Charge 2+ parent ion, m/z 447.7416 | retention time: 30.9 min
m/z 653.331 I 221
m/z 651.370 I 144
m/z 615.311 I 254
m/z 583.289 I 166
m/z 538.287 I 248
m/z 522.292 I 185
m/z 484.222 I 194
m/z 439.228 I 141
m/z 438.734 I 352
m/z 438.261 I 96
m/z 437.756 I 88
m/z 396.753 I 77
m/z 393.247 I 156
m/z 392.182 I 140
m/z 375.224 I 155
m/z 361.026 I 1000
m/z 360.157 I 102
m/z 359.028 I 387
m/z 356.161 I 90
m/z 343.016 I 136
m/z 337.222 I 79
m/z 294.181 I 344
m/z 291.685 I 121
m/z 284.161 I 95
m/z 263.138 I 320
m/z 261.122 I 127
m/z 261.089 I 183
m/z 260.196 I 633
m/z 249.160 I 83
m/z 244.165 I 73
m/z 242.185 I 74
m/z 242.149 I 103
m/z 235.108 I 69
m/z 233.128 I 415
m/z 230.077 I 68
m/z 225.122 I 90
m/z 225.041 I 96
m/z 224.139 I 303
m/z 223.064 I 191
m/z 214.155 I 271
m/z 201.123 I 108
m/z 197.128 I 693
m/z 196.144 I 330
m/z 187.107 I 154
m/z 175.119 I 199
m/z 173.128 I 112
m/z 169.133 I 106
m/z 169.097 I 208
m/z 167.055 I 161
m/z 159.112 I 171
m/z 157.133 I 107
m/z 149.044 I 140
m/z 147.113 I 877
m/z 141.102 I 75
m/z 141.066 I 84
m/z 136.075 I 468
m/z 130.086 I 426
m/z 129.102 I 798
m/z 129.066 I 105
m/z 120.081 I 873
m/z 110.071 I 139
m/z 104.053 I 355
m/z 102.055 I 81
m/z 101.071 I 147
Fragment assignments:
* 147.113 = y1 +K
* 294.181 = y2 +F
* 393.247 = y3 +V
* 522.292 = y4 +E
* 653.331 = y5 +M
* 242.149 = b2 +QL
* 129.102 = y1-H2O
* 130.086 = y1-NH3
* 224.139 = b2-H2O
* 225.122 = b2-NH3
* 356.161 = b3-NH3
* 484.222 = b4-H2O
* 583.289 = b5-H2O
* 101.071 = a1
* 214.155 = a2
* 438.734 = precursor-H2O++
* 439.228 = precursor-NH3++
* 360.157 = internal MEV
* 102.055 = immonium E
* 104.053 = immonium M
* 120.081 = immonium F
Proposed peptide: QLMEVFK
Certainty: 0.99
Formula: C41H67N9O11S; Intensity explained: 42%; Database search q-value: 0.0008; Precursor neutral mass: 893.469 Da

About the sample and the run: The sample derives from Homo sapiens. The sample: strain: HEK293T; material: cell lysate; extract: anti-FLAG immunoprecipitate, 3×FLAG peptide eluate; time: 48 h after transfection. The peptides come from proteins digested with trypsin. Which instrument and fragmentation? Q Exactive HF and HCD.